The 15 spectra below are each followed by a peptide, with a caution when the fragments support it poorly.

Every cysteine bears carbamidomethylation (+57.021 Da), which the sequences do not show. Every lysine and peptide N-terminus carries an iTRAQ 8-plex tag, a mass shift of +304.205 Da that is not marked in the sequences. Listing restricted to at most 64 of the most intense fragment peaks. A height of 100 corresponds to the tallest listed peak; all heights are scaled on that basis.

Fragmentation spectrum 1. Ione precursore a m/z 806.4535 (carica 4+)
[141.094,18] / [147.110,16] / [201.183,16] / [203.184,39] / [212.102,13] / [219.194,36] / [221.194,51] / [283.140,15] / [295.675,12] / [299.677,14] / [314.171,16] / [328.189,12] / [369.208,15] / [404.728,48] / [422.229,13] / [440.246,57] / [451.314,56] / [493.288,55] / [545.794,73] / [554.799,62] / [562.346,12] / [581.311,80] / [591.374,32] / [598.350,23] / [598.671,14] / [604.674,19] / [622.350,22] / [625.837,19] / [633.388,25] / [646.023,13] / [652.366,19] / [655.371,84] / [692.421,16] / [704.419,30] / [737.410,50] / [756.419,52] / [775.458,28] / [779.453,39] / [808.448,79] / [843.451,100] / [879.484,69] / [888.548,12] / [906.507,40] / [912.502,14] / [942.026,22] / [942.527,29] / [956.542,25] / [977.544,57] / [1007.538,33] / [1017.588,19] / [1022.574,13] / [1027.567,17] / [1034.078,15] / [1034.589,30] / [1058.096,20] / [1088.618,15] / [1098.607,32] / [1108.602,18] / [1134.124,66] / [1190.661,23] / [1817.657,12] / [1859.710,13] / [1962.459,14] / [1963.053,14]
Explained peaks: y1 = 451.314; y2 = 598.350; y2(2+) = 299.677; y3 = 655.371; y3(2+) = 328.189; y4 = 756.419; y5 = 843.451; y5(2+) = 422.229; y6 = 956.542; y7 = 1027.567; y14(2+) = 1022.574; y15(2+) = 1058.096; b2 = 493.288; b4 = 737.410; b5 = 808.448; b6 = 879.484; b7 = 1007.538; b8 = 1108.602; b12(2+) = 906.507; b13(2+) = 942.026; b14(2+) = 977.544; b15(2+) = 1034.078; b16(2+) = 1098.607; b17(2+) = 1134.124; b18(2+) = 1190.661; y3-CH4SO = 591.374; y4-CH4SO = 692.421; y5-CH4SO = 779.453; a3 = 562.346; internal ALE = 314.171; internal AEK = 633.388; internal AAEK = 704.419; b13(2+) M+1 = 942.527; b15(2+) M+1 = 1034.589
Best match: STPFAAQTAAEKAALEALSTGM[Oxidation]K (99%)
Mods: oxidation on M22; Matched intensity: 60%

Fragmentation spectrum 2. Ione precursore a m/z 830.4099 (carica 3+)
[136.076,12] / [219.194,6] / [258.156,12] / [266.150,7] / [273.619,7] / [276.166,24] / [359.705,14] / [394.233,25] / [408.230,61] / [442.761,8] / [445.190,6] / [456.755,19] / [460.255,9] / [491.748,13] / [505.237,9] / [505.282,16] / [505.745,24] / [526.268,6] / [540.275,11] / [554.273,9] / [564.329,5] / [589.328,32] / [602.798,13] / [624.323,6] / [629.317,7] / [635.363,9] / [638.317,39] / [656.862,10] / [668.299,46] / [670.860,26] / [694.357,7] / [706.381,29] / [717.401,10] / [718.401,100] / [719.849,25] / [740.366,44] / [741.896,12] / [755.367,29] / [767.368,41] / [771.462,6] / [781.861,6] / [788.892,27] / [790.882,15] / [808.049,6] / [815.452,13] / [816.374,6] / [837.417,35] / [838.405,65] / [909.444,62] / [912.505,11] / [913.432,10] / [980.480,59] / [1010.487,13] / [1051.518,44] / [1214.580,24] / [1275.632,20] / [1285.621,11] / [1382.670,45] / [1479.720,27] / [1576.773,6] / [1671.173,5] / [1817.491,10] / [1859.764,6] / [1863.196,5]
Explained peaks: y2 = 276.166; y4 = 505.237; y5 = 668.299; y6 = 767.368; y7 = 838.405; y8 = 909.444; y9 = 980.480; y10 = 1051.518; y11 = 1214.580; y12 = 1285.621; y13 = 1382.670; y14 = 1479.720; y14(2+) = 740.366; y15 = 1576.773; y15(2+) = 788.892; y16(2+) = 837.417; b3 = 564.329; b4 = 635.363; b5 = 816.374; b6 = 913.432; b7 = 1010.487; b10 = 1275.632; y2-H2O = 258.156; b5-H3PO4 = 718.401; b6-H3PO4 = 815.452; b7-H3PO4 = 912.505; internal PPA = 266.150; internal PPPPA = 460.255; internal PPPAY = 526.268; imm. Y = 136.076
Best match: TSAAT[Phospho]PPPPAYAAAAVYNDTR (95%); alternatively T[Phospho]SAATPPPPAYAAAAVYNDTR (5%)
The fragments leave the site open.
Mods: phosphorylation on T5; Matched intensity: 61%

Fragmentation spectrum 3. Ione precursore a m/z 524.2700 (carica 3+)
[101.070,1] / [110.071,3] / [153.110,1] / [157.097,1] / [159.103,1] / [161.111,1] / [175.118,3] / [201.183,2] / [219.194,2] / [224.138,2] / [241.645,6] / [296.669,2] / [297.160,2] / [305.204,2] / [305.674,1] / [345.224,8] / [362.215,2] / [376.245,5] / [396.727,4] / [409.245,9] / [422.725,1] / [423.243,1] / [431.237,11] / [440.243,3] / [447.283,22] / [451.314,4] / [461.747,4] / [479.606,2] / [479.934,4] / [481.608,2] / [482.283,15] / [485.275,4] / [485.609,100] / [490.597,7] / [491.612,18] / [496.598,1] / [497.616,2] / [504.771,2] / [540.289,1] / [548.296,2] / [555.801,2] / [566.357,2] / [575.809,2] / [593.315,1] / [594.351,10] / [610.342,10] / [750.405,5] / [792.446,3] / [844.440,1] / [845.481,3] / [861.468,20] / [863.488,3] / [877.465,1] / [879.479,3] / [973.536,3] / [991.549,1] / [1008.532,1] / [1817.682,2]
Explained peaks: y1 = 175.118; y3 = 345.224; y4 = 482.283; y4(2+) = 241.645; y5 = 610.342; y5(2+) = 305.674; y6(2+) = 362.215; b1 = 376.245; b2 = 447.283; b3 = 594.351; y5-NH3 = 593.315; y5-NH3(2+) = 297.160; y7-H3PO4 = 792.446; y7-H3PO4(2+) = 396.727; y8-H3PO4 = 879.479; y8-H3PO4(2+) = 440.243; b5-H3PO4 = 750.405; b6-H3PO4 = 863.488; b7-H3PO4 = 991.549; a3 = 566.357; precursor-H3PO4(3+) = 491.612; imm. Q = 101.070; imm. H = 110.071
Best match: AAFSS[Phospho]IQHGLR (95%)
Mods: phosphorylation on S5; Matched intensity: 39%

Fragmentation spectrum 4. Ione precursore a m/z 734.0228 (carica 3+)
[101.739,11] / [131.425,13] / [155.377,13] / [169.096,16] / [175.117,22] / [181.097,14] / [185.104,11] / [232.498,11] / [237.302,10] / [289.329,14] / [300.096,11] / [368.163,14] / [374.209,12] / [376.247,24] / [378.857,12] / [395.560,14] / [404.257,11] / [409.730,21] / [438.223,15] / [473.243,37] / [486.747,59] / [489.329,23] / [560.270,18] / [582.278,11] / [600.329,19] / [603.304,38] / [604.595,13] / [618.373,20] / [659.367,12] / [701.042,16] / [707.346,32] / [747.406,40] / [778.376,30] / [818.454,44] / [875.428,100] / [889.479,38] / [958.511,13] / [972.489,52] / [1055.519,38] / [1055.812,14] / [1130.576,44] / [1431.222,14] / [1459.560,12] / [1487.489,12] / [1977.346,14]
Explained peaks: none
Best match: none found

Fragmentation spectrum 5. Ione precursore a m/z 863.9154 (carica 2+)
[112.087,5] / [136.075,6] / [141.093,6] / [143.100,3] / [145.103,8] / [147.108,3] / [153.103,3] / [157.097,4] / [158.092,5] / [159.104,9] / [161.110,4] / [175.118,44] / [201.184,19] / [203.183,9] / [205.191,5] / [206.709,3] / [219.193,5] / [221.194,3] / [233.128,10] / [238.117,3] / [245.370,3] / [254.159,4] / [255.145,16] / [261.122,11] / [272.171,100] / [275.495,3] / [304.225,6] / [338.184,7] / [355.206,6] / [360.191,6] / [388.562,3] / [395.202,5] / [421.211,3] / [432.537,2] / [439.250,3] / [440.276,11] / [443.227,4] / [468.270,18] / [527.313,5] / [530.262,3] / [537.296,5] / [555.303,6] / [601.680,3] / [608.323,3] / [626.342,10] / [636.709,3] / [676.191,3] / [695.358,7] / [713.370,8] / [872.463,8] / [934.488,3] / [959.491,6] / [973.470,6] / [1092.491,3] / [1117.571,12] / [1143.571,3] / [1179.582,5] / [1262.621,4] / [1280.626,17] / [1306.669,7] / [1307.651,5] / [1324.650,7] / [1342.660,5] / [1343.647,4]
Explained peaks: y1 = 175.118; y2 = 272.171; b1 = 468.270; b2 = 555.303; y1-NH3 = 158.092; y2-H2O = 254.159; y2-NH3 = 255.145; b2-H2O = 537.296; a1 = 440.276; a2 = 527.313; imm. R-NH3 = 112.087; imm. Y = 136.075
Best match: YSQP[Oxidation]QPAS[Phospho]VPPR (50%); alternatively YS[Phospho]QP[Oxidation]QPASVPPR (15%); alternatively YS[Phospho]QPQP[Oxidation]ASVPPR (15%); alternatively YS[Phospho]QPQPASVP[Oxidation]PR (10%)
The fragments leave the site open.

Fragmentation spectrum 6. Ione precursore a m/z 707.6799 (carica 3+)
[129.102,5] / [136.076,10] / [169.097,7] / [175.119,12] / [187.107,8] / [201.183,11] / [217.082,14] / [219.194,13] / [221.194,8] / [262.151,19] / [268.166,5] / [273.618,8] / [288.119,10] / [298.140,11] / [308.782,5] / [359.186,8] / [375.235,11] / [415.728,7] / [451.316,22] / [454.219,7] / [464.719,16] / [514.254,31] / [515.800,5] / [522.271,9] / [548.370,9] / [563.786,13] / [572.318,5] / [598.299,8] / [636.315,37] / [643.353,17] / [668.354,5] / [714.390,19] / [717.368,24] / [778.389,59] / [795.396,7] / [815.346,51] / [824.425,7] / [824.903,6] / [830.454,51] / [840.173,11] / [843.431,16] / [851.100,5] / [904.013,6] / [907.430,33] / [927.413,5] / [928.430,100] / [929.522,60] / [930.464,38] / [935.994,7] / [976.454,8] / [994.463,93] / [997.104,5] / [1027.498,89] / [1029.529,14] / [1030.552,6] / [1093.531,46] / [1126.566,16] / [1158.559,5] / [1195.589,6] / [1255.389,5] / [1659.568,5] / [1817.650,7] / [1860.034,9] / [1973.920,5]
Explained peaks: y1 = 175.119; y2 = 262.151; y3 = 375.235; y4 = 522.271; y5 = 636.315; y7 = 778.389; y8 = 907.430; y8(2+) = 454.219; y9 = 994.463; y10 = 1093.531; b4 = 815.346; b5 = 928.430; b6 = 1027.498; b7 = 1126.566; y5-CH4SO = 572.318; y6-CH4SO = 643.353; y7-CH4SO = 714.390; y8-CH4SO = 843.431; y9-CH4SO = 930.464; y9-H2O = 976.454; y10-CH4SO = 1029.529; b4-H3PO4 = 717.368; b5-H3PO4 = 830.454; b6-H3PO4 = 929.522; b8-H2O = 1195.589; internal VS-H2O = 169.097; internal VS = 187.107; internal SE = 217.082; internal SEA = 288.119
Best match: S[Phospho]LDDLVVSEAANM[Oxidation]LSR at M+1 (99%)
Mods: phosphorylation on S1 and oxidation on M13; Matched intensity: 75%

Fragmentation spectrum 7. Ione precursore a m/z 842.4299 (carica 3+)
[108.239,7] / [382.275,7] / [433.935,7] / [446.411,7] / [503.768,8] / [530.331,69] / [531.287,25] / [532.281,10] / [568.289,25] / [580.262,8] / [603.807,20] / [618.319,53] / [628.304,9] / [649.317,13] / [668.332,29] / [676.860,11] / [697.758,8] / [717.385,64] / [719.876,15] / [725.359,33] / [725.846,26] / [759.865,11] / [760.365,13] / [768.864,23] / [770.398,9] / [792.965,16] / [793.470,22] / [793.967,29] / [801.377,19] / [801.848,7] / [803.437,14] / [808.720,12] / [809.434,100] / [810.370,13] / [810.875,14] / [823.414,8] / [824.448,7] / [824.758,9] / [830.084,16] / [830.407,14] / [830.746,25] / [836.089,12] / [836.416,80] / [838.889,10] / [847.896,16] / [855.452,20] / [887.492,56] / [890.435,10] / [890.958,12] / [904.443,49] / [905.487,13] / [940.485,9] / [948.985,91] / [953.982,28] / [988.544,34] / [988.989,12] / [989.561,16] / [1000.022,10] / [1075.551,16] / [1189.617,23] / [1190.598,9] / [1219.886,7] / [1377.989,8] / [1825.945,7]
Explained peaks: y5 = 531.287; y6 = 618.319; y7 = 717.385; y9 = 887.492; y10 = 988.544; y11 = 1075.551; y12 = 1189.617; y15(2+) = 759.865; y19(2+) = 948.985; b2 = 628.304; b3 = 725.359; b6(2+) = 503.768; b7(2+) = 568.289; b8(2+) = 603.807; b9(2+) = 668.332; b11(2+) = 768.864; b13(2+) = 847.896; b14(2+) = 904.443; b15(2+) = 953.982; y19-NH3(2+) = 940.485; b2-H3PO4 = 530.331; b11-H3PO4(2+) = 719.876; b11-NH3(2+) = 760.365; b12-H3PO4(2+) = 770.398; b12-H2O(2+) = 810.370; b12-NH3(2+) = 810.875; b13-H2O(2+) = 838.889; b14-H3PO4(2+) = 855.452; b16-NH3(2+) = 988.989; precursor-H3PO4(3+) = 809.434; precursor-H2O(3+) = 836.089; precursor-NH3(3+) = 836.416; y10 M+1 = 989.561
Best match: RS[Phospho]PPLAEAENSTGIVSPSTAR at M+1 (99%)
Mods: phosphorylation on S2; Matched intensity: 73%

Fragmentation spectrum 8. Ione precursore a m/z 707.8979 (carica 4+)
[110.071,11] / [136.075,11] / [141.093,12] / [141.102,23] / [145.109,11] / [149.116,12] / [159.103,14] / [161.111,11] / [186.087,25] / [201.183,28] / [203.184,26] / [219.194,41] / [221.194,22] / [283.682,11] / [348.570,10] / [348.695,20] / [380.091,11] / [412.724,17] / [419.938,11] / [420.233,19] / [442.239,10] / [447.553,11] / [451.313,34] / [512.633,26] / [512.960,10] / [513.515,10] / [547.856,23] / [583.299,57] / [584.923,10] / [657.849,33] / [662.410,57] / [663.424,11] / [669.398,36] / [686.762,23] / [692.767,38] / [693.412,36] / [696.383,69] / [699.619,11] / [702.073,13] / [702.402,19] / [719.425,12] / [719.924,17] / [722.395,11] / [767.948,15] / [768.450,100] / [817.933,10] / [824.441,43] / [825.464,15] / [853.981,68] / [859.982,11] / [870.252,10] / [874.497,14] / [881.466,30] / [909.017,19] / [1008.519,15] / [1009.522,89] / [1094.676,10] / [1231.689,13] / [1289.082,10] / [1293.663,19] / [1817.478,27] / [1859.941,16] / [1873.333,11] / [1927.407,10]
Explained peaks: y1 = 451.313; y3 = 662.410; y4(2+) = 547.856; y7(2+) = 669.398; y8(2+) = 719.924; y9(2+) = 768.450; y9(3+) = 512.633; y10(2+) = 825.464; y11(2+) = 853.981; b1 = 420.233; b2 = 583.299; b3 = 696.383; b4 = 824.441; b5 = 881.466; b6 = 1009.522; b9 = 1293.663; internal QG = 186.087; internal PTGADK = 874.497; imm. Y = 136.075; y9(3+) M+1 = 512.960; y3 M+1 = 663.424
Best match: DYLQGQIGNPTGADKPNK (99%)
Mods: only the fixed ones; Matched intensity: 52%

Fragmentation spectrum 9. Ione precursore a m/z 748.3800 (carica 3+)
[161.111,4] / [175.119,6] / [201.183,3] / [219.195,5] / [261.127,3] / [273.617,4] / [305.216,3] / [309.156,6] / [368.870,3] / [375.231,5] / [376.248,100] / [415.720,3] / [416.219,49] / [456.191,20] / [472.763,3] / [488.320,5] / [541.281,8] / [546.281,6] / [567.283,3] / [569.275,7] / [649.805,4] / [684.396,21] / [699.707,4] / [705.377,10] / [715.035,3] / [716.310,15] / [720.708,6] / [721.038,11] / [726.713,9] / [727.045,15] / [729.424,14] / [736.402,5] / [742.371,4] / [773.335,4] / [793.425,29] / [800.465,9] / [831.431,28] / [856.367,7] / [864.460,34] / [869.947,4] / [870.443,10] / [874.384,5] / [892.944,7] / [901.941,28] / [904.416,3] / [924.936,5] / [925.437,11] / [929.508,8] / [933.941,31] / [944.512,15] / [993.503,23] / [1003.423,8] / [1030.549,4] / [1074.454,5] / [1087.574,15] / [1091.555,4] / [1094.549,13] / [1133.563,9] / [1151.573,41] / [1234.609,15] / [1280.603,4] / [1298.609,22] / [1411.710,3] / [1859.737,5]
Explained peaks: y1 = 175.119; y3 = 375.231; y4 = 488.320; y6 = 736.402; y7 = 793.425; y8 = 864.460; y9 = 993.503; y10 = 1094.549; y11 = 1151.573; y12 = 1298.609; y12(2+) = 649.805; y17(2+) = 933.941; b1 = 376.248; b4 = 684.396; b5 = 831.431; b6 = 944.512; b7 = 1091.555; y7-CH4SO = 729.424; y8-CH4SO = 800.465; y9-CH4SO = 929.508; y10-CH4SO = 1030.549; y11-CH4SO = 1087.574; y11-H2O = 1133.563; y11-H2O(2+) = 567.283; y12-CH4SO = 1234.609; y12-H2O = 1280.603; y17-CH4SO(2+) = 901.941; y17-H2O(2+) = 924.936; y17-NH3(2+) = 925.437; precursor-CH4SO(3+) = 726.713; precursor-NH3(3+) = 742.371; internal M[Oxidation]I = 261.127; internal PPN = 309.156; internal PPNM[Oxidation] = 456.191; internal PPNM[Oxidation]I = 569.275; internal PPNM[Oxidation]IM[Oxidation] = 716.310; cleaved tag = 305.216; precursor-CH4SO(3+) M+1 = 727.045
Best match: APPNM[Oxidation]IM[Oxidation]GTEAGTM[Oxidation]LTVR at M+1 (98%)
Mods: oxidation on M5, oxidation on M7 and oxidation on M14; Matched intensity: 76%

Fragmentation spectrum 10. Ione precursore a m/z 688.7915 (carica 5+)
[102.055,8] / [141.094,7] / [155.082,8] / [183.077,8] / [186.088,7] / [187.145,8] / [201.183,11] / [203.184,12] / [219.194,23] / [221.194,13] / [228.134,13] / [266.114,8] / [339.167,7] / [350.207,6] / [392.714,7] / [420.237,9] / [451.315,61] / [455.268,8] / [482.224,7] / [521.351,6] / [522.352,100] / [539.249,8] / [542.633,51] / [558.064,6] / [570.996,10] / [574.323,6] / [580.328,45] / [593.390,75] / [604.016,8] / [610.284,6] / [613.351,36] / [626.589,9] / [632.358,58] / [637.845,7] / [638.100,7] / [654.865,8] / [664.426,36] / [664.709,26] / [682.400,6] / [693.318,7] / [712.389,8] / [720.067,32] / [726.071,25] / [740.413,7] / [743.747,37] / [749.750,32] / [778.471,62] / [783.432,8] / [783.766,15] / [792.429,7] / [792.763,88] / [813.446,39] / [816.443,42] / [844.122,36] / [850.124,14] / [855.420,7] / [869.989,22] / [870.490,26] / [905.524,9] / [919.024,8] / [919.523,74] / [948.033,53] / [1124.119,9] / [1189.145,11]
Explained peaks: y1 = 451.315; y2 = 522.352; y3 = 593.390; y4 = 664.426; y5 = 778.471; y10(2+) = 632.358; b1 = 420.237; b5(2+) = 392.714; b7(2+) = 682.400; b7(3+) = 455.268; b9(2+) = 813.446; b9(3+) = 542.633; b10(2+) = 869.989; b10(3+) = 580.328; b11(2+) = 919.523; b11(3+) = 613.351; b12(2+) = 948.033; b13(3+) = 664.709; b15(3+) = 726.071; b16(2+) = 1124.119; b16(3+) = 749.750; b17(3+) = 792.763; b18(3+) = 816.443; b19(3+) = 850.124; y14-H2O(2+) = 792.429; internal GP = 155.082; internal NA = 186.088; internal LN = 228.134; internal GPPS = 339.167; internal PPSAE = 482.224; imm. E = 102.055; b10(2+) M+1 = 870.490
Best match: DLGHGFKFDLVGPPSAEATLNAAAK at M+1 (99%)
Mods: only the fixed ones; Matched intensity: 74%

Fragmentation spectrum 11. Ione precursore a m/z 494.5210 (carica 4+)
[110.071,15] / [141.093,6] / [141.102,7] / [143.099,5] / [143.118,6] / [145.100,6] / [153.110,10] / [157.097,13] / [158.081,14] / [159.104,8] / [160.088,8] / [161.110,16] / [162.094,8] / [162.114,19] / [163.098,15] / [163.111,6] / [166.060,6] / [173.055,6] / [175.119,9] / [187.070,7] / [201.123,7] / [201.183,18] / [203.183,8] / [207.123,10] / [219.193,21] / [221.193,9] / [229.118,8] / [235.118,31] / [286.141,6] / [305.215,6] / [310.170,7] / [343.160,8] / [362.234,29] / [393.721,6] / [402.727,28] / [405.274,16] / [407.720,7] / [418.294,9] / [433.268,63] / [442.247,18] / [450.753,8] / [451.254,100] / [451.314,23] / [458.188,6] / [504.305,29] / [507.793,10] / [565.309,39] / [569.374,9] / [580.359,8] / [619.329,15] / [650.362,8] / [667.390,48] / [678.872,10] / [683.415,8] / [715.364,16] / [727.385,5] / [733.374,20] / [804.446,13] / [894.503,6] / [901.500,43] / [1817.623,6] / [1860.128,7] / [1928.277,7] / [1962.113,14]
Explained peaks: y1 = 451.314; y2 = 580.359; y3 = 667.390; y4 = 804.446; y4(2+) = 402.727; y5 = 901.500; y5(2+) = 451.254; y6(2+) = 507.793; y7(2+) = 565.309; y9(2+) = 650.362; y10(2+) = 678.872; b1 = 362.234; b2 = 433.268; b3 = 504.305; b4 = 619.329; b6 = 733.374; y4-H2O(2+) = 393.721; y5-H2O(2+) = 442.247; y11-H2O(2+) = 727.385; b6-H2O = 715.364; a2 = 405.274; internal DG = 173.055; internal AD = 187.070; internal LD-CO = 201.123; internal PH-CO = 207.123; internal LD = 229.118; internal PH = 235.118; internal GLD = 286.141; internal DGGL = 343.160; imm. H = 110.071; cleaved tag = 305.215
Best match: GAADGGLDIPHSEK (99%)
Mods: only the fixed ones; Matched intensity: 68%

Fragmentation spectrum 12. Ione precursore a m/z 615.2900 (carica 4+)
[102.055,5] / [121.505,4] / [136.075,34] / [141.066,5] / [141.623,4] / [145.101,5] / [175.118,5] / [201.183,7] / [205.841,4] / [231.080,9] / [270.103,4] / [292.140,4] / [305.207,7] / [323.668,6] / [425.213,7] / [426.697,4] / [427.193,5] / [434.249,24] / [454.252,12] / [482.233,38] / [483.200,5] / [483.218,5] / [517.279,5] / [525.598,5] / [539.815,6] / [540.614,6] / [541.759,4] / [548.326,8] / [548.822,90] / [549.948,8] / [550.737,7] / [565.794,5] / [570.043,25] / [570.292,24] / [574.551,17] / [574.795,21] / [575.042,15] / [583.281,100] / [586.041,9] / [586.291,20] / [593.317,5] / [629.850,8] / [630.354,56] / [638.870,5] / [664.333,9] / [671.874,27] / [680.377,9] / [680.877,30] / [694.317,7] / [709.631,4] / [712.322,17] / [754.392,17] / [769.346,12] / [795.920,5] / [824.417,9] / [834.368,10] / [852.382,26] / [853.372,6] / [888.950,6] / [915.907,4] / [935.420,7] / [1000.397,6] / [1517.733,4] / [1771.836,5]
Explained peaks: y1 = 175.118; y3 = 425.213; y4 = 482.233; y5 = 583.281; y5(2+) = 292.140; y6 = 712.322; y7 = 769.346; b1 = 434.249; b3 = 664.333; b4(2+) = 548.822; b5(2+) = 630.354; b6(2+) = 680.877; b7(2+) = 754.392; y6-H2O = 694.317; y8-H3PO4 = 852.382; y8-H3PO4(2+) = 426.697; y10-H3PO4(2+) = 550.737; b2-H2O = 517.279; b4-H2O(2+) = 539.815; b6-H2O(2+) = 671.874; b8-H3PO4(2+) = 795.920; b9-H3PO4(2+) = 824.417; b10-H3PO4(2+) = 888.950; imm. E = 102.055; imm. Y = 136.075; cleaved tag = 305.207; y8-H3PO4(2+) M+1 = 427.193; y8-H3PO4 M+1 = 853.372
Best match: ETEKYTM[Oxidation]T[Phospho]GETGSYR at M+1 (95%)
Mods: oxidation on M7 and phosphorylation on T8; Matched intensity: 65%

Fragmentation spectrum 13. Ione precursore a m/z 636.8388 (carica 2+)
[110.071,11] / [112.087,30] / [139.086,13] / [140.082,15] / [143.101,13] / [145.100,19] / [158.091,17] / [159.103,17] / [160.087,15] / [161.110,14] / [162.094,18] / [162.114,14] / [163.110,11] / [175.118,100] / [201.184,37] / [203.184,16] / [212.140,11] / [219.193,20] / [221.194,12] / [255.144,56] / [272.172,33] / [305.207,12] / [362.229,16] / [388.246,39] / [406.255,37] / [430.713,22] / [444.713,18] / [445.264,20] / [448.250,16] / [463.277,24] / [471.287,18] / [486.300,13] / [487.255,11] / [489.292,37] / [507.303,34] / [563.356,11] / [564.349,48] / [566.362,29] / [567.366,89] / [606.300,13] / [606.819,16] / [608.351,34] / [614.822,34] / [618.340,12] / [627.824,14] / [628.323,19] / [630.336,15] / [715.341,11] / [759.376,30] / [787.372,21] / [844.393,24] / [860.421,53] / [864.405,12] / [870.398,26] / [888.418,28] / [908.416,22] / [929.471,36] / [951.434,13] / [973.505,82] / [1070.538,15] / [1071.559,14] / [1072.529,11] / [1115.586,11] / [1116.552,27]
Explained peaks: y1 = 175.118; y2 = 272.172; y4 = 486.300; b1 = 406.255; b2 = 507.303; b4 = 787.372; b5 = 888.418; y1-NH3 = 158.091; y2-NH3 = 255.144; b2-H2O = 489.292; b5-H2O = 870.398; precursor-H2O(2+) = 627.824; precursor-NH3(2+) = 628.323; imm. R-NH3 = 112.087; cleaved tag = 305.207
Best match: TTS[Phospho]LTLPR (75%); alternatively TT[Phospho]SLTLPR (10%)
The fragments leave the site open.

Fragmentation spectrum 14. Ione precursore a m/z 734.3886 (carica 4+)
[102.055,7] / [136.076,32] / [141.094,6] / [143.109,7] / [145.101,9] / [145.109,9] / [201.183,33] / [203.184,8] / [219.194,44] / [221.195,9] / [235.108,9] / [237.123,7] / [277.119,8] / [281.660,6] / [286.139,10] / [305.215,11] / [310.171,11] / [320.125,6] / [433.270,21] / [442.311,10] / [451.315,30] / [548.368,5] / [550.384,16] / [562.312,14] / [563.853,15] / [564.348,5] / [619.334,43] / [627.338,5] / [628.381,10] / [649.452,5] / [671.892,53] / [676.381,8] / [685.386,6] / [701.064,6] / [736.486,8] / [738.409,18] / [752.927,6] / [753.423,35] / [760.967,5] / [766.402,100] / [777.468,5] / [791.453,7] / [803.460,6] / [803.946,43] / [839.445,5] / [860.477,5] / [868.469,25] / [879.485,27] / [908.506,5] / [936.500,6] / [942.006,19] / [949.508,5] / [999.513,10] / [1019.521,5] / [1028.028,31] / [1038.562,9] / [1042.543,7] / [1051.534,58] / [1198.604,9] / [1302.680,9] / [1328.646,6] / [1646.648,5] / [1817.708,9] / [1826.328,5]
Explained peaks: y1 = 451.315; y2(2+) = 442.311; y4(2+) = 563.853; y5(2+) = 628.381; y6(2+) = 671.892; y7(2+) = 753.423; y8(2+) = 803.946; y9(2+) = 868.469; y10(2+) = 942.006; y11(2+) = 999.513; y12(2+) = 1028.028; b1 = 433.270; b2 = 562.312; b3 = 619.334; b4 = 766.402; b5 = 879.485; b6 = 936.500; b7 = 1051.534; b8 = 1198.604; y12-NH3(2+) = 1019.521; a4 = 738.409; a6 = 908.506; internal FE = 277.119; internal IGD = 286.139; internal GDF = 320.125; imm. E = 102.055; imm. Y = 136.076; cleaved tag = 305.215; y4(2+) M+1 = 564.348
Best match: QEGFIGDFETYSENEKK at M+1 (99%)
Mods: only the fixed ones; Matched intensity: 68%

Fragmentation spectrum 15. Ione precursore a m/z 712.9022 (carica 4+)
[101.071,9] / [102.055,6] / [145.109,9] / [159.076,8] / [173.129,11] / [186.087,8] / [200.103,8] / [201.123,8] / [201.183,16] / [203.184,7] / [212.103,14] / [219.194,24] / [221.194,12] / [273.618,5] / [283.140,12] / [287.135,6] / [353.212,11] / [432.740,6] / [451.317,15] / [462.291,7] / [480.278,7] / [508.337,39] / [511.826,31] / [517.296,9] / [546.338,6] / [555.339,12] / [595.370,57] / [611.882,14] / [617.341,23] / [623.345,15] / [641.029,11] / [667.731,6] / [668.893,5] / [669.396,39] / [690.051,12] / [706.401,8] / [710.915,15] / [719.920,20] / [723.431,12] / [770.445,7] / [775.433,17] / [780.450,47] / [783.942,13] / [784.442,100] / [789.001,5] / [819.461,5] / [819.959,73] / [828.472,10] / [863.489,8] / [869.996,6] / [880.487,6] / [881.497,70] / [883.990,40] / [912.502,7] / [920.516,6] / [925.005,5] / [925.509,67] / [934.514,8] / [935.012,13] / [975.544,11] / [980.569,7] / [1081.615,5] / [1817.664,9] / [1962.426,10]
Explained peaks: y1 = 451.317; y2 = 508.337; y3 = 595.370; y4 = 723.431; y5 = 780.450; y6 = 881.497; y7 = 980.569; y8 = 1081.615; b3(2+) = 462.291; b4(2+) = 511.826; b5(2+) = 555.339; b6(2+) = 611.882; b7(2+) = 669.396; b8(2+) = 719.920; b9(2+) = 784.442; b10(2+) = 819.959; b11(2+) = 883.990; b12(2+) = 934.514; y4-NH3 = 706.401; y4-H2O(2+) = 353.212; y6-H2O = 863.489; y6-NH3(2+) = 432.740; b5-H2O(2+) = 546.338; b8-H2O(2+) = 710.915; b9-H2O(2+) = 775.433; b12-H2O(2+) = 925.509; internal TG = 159.076; internal SI-CO = 173.129; internal GQ = 186.087; internal AQ = 200.103; internal SI = 201.123; internal TGQ = 287.135; imm. Q = 101.071; imm. E = 102.055; b12(2+) M+1 = 935.012
Best match: DKAVSIDTEAQTVTGQSGK at M+1 (98%)
Mods: only the fixed ones; Matched intensity: 74%

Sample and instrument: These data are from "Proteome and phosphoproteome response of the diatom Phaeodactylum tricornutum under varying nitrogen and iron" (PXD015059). The sample material stems from Phaeodactylum tricornutum. The instrument used was LTQ Orbitrap Velos.